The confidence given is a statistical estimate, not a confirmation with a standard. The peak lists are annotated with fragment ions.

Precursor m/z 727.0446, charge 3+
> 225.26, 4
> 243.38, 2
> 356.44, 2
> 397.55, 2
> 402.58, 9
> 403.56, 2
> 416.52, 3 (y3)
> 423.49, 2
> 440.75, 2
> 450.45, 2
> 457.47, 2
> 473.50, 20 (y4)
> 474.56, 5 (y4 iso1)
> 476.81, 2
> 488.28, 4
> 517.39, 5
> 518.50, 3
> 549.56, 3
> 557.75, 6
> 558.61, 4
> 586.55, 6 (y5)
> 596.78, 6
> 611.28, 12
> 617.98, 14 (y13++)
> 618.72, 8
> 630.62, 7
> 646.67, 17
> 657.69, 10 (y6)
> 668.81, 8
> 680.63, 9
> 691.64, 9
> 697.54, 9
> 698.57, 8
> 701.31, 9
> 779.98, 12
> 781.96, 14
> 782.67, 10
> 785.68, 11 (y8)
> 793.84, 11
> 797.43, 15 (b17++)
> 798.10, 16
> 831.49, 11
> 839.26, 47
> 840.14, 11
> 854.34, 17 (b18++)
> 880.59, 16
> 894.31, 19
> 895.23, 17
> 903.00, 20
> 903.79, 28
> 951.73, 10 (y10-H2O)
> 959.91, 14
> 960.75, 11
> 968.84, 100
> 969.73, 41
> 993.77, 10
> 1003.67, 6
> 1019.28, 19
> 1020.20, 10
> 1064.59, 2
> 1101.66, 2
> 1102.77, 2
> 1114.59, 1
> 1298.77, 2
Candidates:
1. AC[Carbamidomethyl]TEEGSPLPPAALGAALGQLR (90%)
Modified residues: carbamidomethylation on C2
Molecular formula: C93H155N27O31S
Monoisotopic mass: 2178.1103 Da
Mass error: +0.8 ppm
Intensity explained: 15%
Bond coverage: 6 of 21
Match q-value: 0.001
Protein: Choline/carnitine acyltransferase domain-containing protein (LOC121108659, A0A8V0X299)
Protein positions: 179-200
Residues the ladder does not order: A1-L9, P10-L14, G15-A16, Q20-R22

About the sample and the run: Biological source: Gallus gallus. The peptides come from proteins digested with trypsin. The measurements were made on LTQ Orbitrap Velos. Expect fragment mass errors of up to 0.5 m/z.